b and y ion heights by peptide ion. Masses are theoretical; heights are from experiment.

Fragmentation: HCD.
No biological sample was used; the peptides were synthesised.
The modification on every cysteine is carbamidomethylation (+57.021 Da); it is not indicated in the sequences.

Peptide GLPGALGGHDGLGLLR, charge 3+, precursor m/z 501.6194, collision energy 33
m=171.113 i=28 [b2]
m=175.119 i=49 [y1]
m=268.166 i=9 [b3]
m=396.224 i=9 [b5]
m=458.309 i=20 [y4]
m=497.775 i=41 [y10^2+]
m=554.317 i=29 [y11^2+]
m=589.836 i=28 [y12^2+]
m=618.346 i=100 [y13^2+]
m=628.414 i=26 [y6]
m=664.870 i=23 [b15^2+]
m=666.873 i=76 [y14^2+]
m=743.441 i=21 [y7]
m=994.543 i=24 [y10]

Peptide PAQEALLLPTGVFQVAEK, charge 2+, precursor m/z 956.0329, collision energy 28
m=147.113 i=1 [y1]
m=169.097 i=2 [b2]
m=276.155 i=1 [y2]
m=297.156 i=21 [b3]
m=347.193 i=6 [y3]
m=426.198 i=19 [b4]
m=446.261 i=3 [y4]
m=497.235 i=27 [b5]
m=538.293 i=3 [y10^2+]
m=574.320 i=3 [y5]
m=610.320 i=38 [b6]
m=651.377 i=1 [y12^2+]
m=721.388 i=5 [y6]
m=723.404 i=53 [b7]
m=820.456 i=3 [y7]
m=836.488 i=33 [b8]
m=871.988 i=1 [y16^2+]
m=877.478 i=3 [y8]
m=933.540 i=1 [b9]
m=978.525 i=2 [y9]
m=1034.588 i=1 [b10]
m=1075.578 i=100 [y10]
m=1091.609 i=1 [b11]
m=1188.662 i=31 [y11]
m=1190.678 i=6 [b12]
m=1301.746 i=18 [y12]
m=1337.746 i=1 [b13]
m=1414.830 i=7 [y13]
m=1465.805 i=1 [b14]
m=1485.868 i=3 [y14]
m=1564.873 i=1 [b15]
m=1614.910 i=1 [y15]

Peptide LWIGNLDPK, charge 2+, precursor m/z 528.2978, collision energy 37
m=147.113 i=8 [y1]
m=244.166 i=100 [y2]
m=300.171 i=36 [b2]
m=359.193 i=6 [y3]
m=413.255 i=1 [b3]
m=470.276 i=1 [b4]
m=472.277 i=2 [y4]
m=584.319 i=1 [b5]
m=586.320 i=2 [y5]
m=643.341 i=20 [y6]
m=756.425 i=28 [y7]
m=942.504 i=3 [y8]

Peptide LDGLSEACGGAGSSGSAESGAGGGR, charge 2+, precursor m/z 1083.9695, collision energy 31
m=175.119 i=19 [y1]
m=232.140 i=14 [y2]
m=286.140 i=30 [b3]
m=289.162 i=26 [y3]
m=346.183 i=74 [y4]
m=417.220 i=28 [y5]
m=474.242 i=61 [y6]
m=486.256 i=26 [b5]
m=561.274 i=100 [y7]
m=690.317 i=46 [y8]
m=761.354 i=36 [y9]
m=848.386 i=21 [y10]
m=905.407 i=78 [y11]
m=992.439 i=50 [y12]
m=1031.446 i=9 [b11]
m=1079.471 i=4 [y13]
m=1136.493 i=7 [y14]
m=1264.551 i=5 [y16]
m=1321.573 i=8 [y17]
m=1681.683 i=60 [y20]

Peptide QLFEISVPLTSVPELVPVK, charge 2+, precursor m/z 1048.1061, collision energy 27
m=242.150 i=6 [b2]
m=343.234 i=18 [y3]
m=389.218 i=8 [b3]
m=518.261 i=5 [b4]
m=631.345 i=8 [b5]
m=781.482 i=6 [y7]
m=817.445 i=8 [b7]
m=1278.767 i=100 [y12]
m=1377.835 i=7 [y13]
m=1464.867 i=15 [y14]

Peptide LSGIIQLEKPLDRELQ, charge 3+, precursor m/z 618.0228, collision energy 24
m=147.076 i=7 [y1]
m=201.123 i=76 [b2]
m=258.145 i=18 [b3]
m=260.160 i=1 [y2]
m=371.229 i=26 [b4]
m=435.738 i=12 [y7^2+]
m=484.313 i=5 [b5]
m=491.800 i=1 [b9^2+]
m=499.785 i=6 [y8^2+]
m=540.327 i=1 [b10^2+]
m=545.304 i=4 [y4]
m=564.306 i=6 [y9^2+]
m=596.869 i=1 [b11^2+]
m=620.848 i=11 [y10^2+]
m=654.382 i=1 [b12^2+]
m=660.331 i=2 [y5]
m=684.878 i=20 [y11^2+]
m=725.456 i=2 [b7]
m=732.433 i=1 [b13^2+]
m=741.420 i=59 [y12^2+]
m=773.415 i=1 [y6]
m=796.954 i=1 [b14^2+]
m=797.962 i=7 [y13^2+]
m=826.473 i=100 [y14^2+]
m=853.496 i=3 [b15^2+]
m=854.498 i=3 [b8]
m=869.989 i=77 [y15^2+]
m=982.593 i=1 [b9]
m=998.563 i=1 [y8]
m=1127.605 i=1 [y9]
m=1240.690 i=1 [y10]
m=1368.748 i=1 [y11]

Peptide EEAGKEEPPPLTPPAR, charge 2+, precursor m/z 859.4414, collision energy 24
m=440.262 i=40 [y4]
m=515.246 i=5 [b5]
m=541.309 i=5 [y5]
m=644.289 i=6 [b6]
m=666.370 i=6 [y12^2+]
m=694.880 i=5 [y13^2+]
m=730.399 i=22 [y14^2+]
m=773.331 i=64 [b7]
m=870.384 i=6 [b8]
m=945.552 i=100 [y9]
m=1074.594 i=17 [y10]
m=1203.637 i=17 [y11]
m=1278.621 i=13 [b12]

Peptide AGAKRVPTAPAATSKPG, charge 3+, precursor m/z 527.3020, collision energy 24
m=129.066 i=1 [b2]
m=173.092 i=83 [y2]
m=200.103 i=1 [b3]
m=292.187 i=1 [b6^2+]
m=301.187 i=2 [y3]
m=340.714 i=1 [b7^2+]
m=364.701 i=73 [y8^2+]
m=388.219 i=4 [y4]
m=391.238 i=4 [b8^2+]
m=400.219 i=6 [y9^2+]
m=426.756 i=30 [b9^2+]
m=475.283 i=10 [b10^2+]
m=489.267 i=6 [y5]
m=499.269 i=2 [y11^2+]
m=510.801 i=18 [b11^2+]
m=546.320 i=16 [b12^2+]
m=560.304 i=10 [y6]
m=583.367 i=3 [b6]
m=596.844 i=17 [b13^2+]
m=626.854 i=2 [y13^2+]
m=631.341 i=19 [y7]
m=640.359 i=27 [b14^2+]
m=690.902 i=1 [y14^2+]
m=704.407 i=100 [b15^2+]
m=726.420 i=1 [y15^2+]
m=728.394 i=18 [y8]
m=781.468 i=4 [b8]
m=799.431 i=2 [y9]
m=852.505 i=29 [b9]
m=1020.595 i=1 [b11]
m=1091.632 i=2 [b12]
m=1192.680 i=2 [b13]
m=1279.712 i=1 [b14]

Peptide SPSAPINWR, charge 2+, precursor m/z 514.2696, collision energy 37
m=175.119 i=14 [y1]
m=185.092 i=34 [b2]
m=272.124 i=14 [b3]
m=343.193 i=15 [y5^2+]
m=361.198 i=5 [y2]
m=378.711 i=1 [y6^2+]
m=440.214 i=1 [b5]
m=470.754 i=3 [y8^2+]
m=475.241 i=14 [y3]
m=588.325 i=13 [y4]
m=685.378 i=100 [y5]
m=756.415 i=23 [y6]
m=843.447 i=54 [y7]
m=853.420 i=2 [b8]
m=940.500 i=2 [y8]

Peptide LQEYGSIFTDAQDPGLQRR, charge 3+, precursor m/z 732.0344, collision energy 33
m=175.119 i=9 [y1]
m=242.150 i=40 [b2]
m=315.196 i=1 [y5^2+]
m=331.220 i=1 [y2]
m=363.722 i=76 [y6^2+]
m=371.193 i=13 [b3]
m=459.279 i=1 [y3]
m=485.265 i=1 [y8^2+]
m=520.783 i=26 [y9^2+]
m=534.256 i=1 [b4]
m=578.297 i=2 [y10^2+]
m=628.821 i=4 [y11^2+]
m=702.355 i=14 [y12^2+]
m=726.437 i=100 [y6]
m=758.897 i=5 [y13^2+]
m=802.413 i=6 [y14^2+]
m=830.924 i=22 [y15^2+]
m=841.464 i=1 [y7]
m=912.455 i=21 [y16^2+]
m=976.977 i=31 [y17^2+]
m=1040.560 i=4 [y9]
m=1041.006 i=1 [y18^2+]
m=1155.587 i=1 [y10]
m=1256.634 i=1 [y11]

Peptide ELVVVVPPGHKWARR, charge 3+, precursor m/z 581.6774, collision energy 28
m=175.119 i=4 [y1]
m=243.134 i=31 [b2]
m=342.202 i=16 [b3]
m=427.249 i=1 [y6^2+]
m=441.271 i=7 [b4]
m=455.760 i=1 [y7^2+]
m=504.286 i=2 [y8^2+]
m=540.339 i=3 [b5]
m=552.812 i=73 [y9^2+]
m=588.336 i=1 [y4]
m=602.346 i=62 [y10^2+]
m=639.408 i=1 [b6]
m=651.881 i=100 [y11^2+]
m=701.415 i=99 [y12^2+]
m=716.431 i=1 [y5]
m=750.949 i=45 [y13^2+]
m=1007.565 i=1 [y8]
m=1104.617 i=1 [y9]